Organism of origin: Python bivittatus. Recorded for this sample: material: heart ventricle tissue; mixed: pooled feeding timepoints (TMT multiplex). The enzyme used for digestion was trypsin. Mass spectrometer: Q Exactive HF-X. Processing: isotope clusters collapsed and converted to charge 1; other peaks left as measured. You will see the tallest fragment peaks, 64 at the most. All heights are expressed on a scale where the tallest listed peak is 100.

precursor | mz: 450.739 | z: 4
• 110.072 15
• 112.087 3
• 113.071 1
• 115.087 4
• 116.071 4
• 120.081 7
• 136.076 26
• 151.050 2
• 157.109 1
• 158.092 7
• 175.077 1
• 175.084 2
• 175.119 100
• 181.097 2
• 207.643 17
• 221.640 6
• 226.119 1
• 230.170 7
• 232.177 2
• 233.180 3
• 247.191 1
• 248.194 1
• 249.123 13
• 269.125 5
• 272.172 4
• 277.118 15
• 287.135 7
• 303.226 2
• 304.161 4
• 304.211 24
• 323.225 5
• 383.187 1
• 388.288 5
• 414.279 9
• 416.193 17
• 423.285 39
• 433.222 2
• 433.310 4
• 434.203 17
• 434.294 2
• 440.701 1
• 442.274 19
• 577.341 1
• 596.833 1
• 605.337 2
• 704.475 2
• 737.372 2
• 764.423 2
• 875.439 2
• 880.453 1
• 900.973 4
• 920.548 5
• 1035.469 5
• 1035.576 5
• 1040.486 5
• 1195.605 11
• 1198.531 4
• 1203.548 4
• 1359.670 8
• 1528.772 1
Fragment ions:
175.12 y1
272.17 y2
704.48 y3
920.55 y5
1035.58 y6
1195.61 y7
442.27 b1
221.64 b1 2+
605.34 b2
383.19 b3 2+
440.70 b4 2+
1528.77 b7
157.11 y1-H2O
158.09 y1-NH3
414.28 a1
577.34 a2
737.37 a3
110.07 imm. H
112.09 imm. R-NH3
136.08 imm. Y
Assignment: (+304.21)-HYC(+57.02)DSEK(+304.21)PR
Estimated probability: 99%
Modified residues: a TMTpro tag on the N-terminus, carbamidomethylation on C3 and a TMTpro tag on K7 | Monoisotopic mass: 1798.9281 Da | Intensity explained: 47% | Cleavages seen: 7 of 8 | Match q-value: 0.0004 | Measured neutral mass: 1798.927 Da